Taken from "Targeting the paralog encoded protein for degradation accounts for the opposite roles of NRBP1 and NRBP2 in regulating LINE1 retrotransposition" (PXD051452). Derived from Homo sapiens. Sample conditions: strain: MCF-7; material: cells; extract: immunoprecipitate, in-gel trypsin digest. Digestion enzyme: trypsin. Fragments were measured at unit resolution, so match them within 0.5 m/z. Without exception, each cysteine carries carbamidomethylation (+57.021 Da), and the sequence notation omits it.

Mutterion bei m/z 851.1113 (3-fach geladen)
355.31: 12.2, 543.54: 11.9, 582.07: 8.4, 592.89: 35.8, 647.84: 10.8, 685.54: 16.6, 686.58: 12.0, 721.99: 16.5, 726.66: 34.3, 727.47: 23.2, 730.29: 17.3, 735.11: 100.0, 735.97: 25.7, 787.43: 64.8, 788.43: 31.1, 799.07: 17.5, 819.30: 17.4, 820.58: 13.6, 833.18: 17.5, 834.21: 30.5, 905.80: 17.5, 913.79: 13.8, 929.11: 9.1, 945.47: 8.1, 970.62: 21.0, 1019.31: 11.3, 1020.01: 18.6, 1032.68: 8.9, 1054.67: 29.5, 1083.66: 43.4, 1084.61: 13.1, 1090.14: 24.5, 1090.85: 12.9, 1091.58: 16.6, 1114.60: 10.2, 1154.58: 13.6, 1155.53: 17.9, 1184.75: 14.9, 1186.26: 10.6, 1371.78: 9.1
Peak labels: none
Possible identities: no peptide assigned